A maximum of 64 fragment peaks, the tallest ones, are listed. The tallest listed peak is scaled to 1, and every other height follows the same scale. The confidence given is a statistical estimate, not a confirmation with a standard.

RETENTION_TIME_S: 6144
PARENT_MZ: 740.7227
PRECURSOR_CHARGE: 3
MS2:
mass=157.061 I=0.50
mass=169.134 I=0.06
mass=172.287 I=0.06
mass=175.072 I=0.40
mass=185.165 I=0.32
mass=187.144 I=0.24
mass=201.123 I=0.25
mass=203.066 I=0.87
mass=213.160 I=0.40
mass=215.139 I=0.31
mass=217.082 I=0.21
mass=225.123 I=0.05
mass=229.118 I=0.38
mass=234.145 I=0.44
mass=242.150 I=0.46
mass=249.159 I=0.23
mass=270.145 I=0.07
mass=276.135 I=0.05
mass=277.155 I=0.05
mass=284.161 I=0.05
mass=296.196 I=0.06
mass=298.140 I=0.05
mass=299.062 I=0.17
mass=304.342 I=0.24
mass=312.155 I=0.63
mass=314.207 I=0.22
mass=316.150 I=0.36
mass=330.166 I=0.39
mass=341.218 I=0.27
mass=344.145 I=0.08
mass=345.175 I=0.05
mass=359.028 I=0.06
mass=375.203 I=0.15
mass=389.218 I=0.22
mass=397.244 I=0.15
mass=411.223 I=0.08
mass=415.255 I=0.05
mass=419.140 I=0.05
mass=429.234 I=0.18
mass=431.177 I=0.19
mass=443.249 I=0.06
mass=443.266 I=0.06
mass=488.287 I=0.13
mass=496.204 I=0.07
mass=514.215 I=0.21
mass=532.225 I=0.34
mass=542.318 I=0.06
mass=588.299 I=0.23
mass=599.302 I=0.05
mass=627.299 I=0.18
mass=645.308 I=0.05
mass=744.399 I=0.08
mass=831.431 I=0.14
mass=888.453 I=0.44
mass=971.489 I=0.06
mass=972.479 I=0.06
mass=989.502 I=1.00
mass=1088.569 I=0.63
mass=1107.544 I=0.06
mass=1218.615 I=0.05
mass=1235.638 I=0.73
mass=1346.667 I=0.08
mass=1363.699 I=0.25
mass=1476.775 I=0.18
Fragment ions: 234.15 [y2], 588.30 [y5], 744.40 [y6], 831.43 [y7], 888.45 [y8], 989.50 [y9], 1088.57 [y10], 1235.64 [y11], 1363.70 [y12], 203.07 [b2], 316.15 [b3], 431.18 [b4], 532.23 [b5], 645.31 [b6], 345.18 [y3-H2O], 971.49 [y9-H2O], 972.48 [y9-NH3], 1218.62 [y11-NH3], 1346.67 [y12-NH3], 298.14 [b3-H2O], 514.22 [b5-H2O], 627.30 [b6-H2O], 175.07 [a2], 185.17 [IV-CO internal], 187.14 [TI-CO internal], 201.12 [VT internal], 213.16 [IV internal], 215.14 [TI internal], 217.08 [DT internal], 229.12 [DI internal], 242.15 [LQ internal], 276.14 [QF internal], 296.20 [TIV-H2O internal], 312.16 [IDT-H2O internal], 314.21 [TIV internal], 330.17 [IDT internal], 341.22 [VLQ internal], 344.15 [DID internal], 375.20 [QFV internal], 389.22 [LQF internal], 429.23 [DTIV internal], 443.25 [IDTI internal], 488.29 [VLQF internal]
Putative peptide: SDIDTIVLQFVTGSRPQESK (confidence 99%)
PTMs: none
Calculated monoisotopic mass: 2219.1434 Da
Precursor error: +1.3 ppm
Backbone bonds with an ion: 14 of 19
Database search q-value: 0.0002
Order not fixed by the main ion series: S1-D2, V7-L8, P16-E18, S19-K20

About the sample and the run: The peptides come from proteins digested with trypsin. The mass spectrometer was Q Exactive.